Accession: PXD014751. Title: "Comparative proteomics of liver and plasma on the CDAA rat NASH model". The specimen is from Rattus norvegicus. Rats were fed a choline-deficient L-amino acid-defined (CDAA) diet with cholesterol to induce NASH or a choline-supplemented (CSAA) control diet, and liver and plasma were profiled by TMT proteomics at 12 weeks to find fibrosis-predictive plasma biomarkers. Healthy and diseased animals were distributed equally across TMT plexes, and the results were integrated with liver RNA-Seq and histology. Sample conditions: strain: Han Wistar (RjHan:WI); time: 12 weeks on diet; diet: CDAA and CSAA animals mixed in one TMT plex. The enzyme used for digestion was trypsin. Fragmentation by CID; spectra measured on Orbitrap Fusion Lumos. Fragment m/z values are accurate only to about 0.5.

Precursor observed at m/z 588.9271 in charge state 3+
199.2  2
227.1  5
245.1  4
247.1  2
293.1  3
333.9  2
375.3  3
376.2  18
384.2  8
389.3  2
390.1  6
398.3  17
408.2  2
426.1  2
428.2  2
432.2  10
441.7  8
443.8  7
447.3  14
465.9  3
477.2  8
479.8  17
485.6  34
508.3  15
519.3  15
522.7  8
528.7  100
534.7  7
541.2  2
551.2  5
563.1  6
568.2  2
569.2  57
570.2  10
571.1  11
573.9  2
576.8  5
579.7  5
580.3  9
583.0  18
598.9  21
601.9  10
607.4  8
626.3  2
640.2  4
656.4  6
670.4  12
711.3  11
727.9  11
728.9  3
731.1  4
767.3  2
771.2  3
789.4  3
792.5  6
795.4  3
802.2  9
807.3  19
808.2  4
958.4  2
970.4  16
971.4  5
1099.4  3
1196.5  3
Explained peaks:
293.1  y2-18
398.3  b5^2
426.1  y3
432.2  b2
447.3  b9^3
479.8  b6^2
485.6  y7^2
519.3  b7-18^2
528.7  b7^2 or b11^3
551.2  b3-18
563.1  y4
569.2  b3
570.2  b3+i
583.0  precursor-18^3
598.9  y9^2
601.9  b8^2
670.4  b9^2
727.9  b10^2
789.4  y6-18
792.5  b11^2
795.4  b5
807.3  y6
808.2  y6+i
958.4  b6
970.4  y7
971.4  y7+i
1099.4  y8
1196.5  y9
Best hit: [TMT6plex]-SDHPEYPFHDEY [0.99]
Chemical formula: C78[13C]4H106N17[15N]O26 | Theoretical neutral mass: 1763.7630 Da | Matched intensity: 68% | Bond coverage: 9 of 11 | Protein's organism: Rattus norvegicus